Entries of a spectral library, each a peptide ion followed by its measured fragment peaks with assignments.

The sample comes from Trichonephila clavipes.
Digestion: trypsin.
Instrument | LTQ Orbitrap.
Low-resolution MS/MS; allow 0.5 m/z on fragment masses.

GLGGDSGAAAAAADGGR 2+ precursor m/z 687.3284
(289.3 35.1) <y3> / (354.1 6.5) / (372.3 3.9) <a5> / (382.2 4.9) <b5-18> / (386.4 4.1)
(400.2 7.8) <b5> / (403.6 4.1) / (404.2 35.5) <y4> / (429.1 4.3) / (439.4 3.8)
(457.1 6.7) / (469.2 4.9) <b6-18> / (471.1 4.7) / (475.4 50.0) <y5> / (487.3 8.8) <b6>
(496.3 4.7) / (498.4 5.1) / (516.2 6.2) <a7> / (526.3 7.7) <b7-18> / (528.4 4.8) <y6-18>
(544.4 4.7) <b7> / (546.3 66.6) <y6> / (558.3 5.7) / (579.4 6.8) / (587.2 3.8)
(593.5 5.5) / (597.2 25.0) <b8-18> / (598.2 3.8) <b8-18 iso1> / (602.3 18.8) <y15^2> / (603.4 47.4)
(611.3 3.9) / (615.4 17.0) <b8> / (616.8 4.6) / (617.4 58.7) <y7> / (629.3 7.8)
(650.2 13.8) / (658.2 6.0) / (668.3 100.0) <b9-18> / (671.4 6.0) <y8-17> / (674.4 20.9)
(678.2 43.8) <precursor-18^2> / (679.0 6.3) / (739.2 23.4) <b10-18> / (745.4 16.4) / (753.3 10.4)
(757.3 28.0) <b10> / (759.4 57.7) <y9> / (771.3 39.2) / (792.3 4.1) / (810.4 22.6) <b11-18>
(816.5 9.1) / (828.3 40.7) <b11> / (830.6 16.2) <y10> / (881.4 10.4) <b12-18> / (887.5 36.8) <y11>
(899.3 36.6) <b12> / (952.6 8.4) <b13-18> / (970.3 34.5) / (974.5 28.6) <y12> / (986.4 4.9)
(1085.3 26.2) <b14> / (1089.4 9.0) <y13> / (1199.5 3.9) <b16> / (1203.5 6.5) <y15>
Probability correct: 99%